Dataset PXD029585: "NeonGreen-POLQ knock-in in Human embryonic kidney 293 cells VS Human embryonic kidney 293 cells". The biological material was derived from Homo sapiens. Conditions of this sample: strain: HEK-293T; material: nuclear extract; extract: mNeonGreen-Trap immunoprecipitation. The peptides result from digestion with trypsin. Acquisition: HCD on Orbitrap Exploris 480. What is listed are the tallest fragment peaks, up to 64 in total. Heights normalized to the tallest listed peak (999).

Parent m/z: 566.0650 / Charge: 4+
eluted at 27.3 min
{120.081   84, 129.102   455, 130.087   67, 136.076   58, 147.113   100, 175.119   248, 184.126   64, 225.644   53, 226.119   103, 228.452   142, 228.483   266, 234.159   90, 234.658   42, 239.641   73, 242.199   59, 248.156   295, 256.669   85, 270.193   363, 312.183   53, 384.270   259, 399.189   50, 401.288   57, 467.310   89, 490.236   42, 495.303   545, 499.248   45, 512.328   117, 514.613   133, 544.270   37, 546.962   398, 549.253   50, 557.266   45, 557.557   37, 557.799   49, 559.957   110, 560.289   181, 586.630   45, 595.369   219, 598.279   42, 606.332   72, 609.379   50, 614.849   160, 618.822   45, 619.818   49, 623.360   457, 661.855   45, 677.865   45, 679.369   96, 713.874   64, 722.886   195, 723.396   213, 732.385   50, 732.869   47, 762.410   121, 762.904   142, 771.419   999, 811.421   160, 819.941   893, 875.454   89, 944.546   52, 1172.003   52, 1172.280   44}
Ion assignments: y1 = 175.119, y3 = 401.288, y5 = 609.379, y8 = 944.546, y10++ = 614.849, y11++ = 679.369, y12++ = 722.886, y13++ = 771.419, y13+++ = 514.613, y14++ = 819.941, y14+++ = 546.962, b2 = 270.193, b3++ = 184.126, b4 = 495.303, b4++ = 248.156, b5 = 623.360, b5++ = 312.183, y12-H2O++ = 713.874, y13-H2O++ = 762.410, y13-NH3++ = 762.904, y14-NH3++ = 811.421, y15-NH3++ = 875.454, b4-NH3++ = 239.641, b5-NH3 = 606.332, a2 = 242.199, a4 = 467.310, a5 = 595.369, PQ internal = 226.119
Assignment: RLPQQPPSEQRPHTAHLLR
Confidence in the match: almost certain
Mods: none
Elemental formula: C98H161N35O27
Calculated mass: 2260.2301 Da
Precursor mass error: +0.3 ppm
Explained intensity: 67%
Bonds covered: 12 of 18
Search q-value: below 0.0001
Protein match: Major facilitator superfamily domain-containing protein 3 (MFSD3, Q96ES6)
Protein positions: 189-207
Taxon: Homo sapiens
Neutral mass: 2260.231 Da
Order not fixed by the main ion series: R1-L2, Q10-R11, P12-T14, A15-H16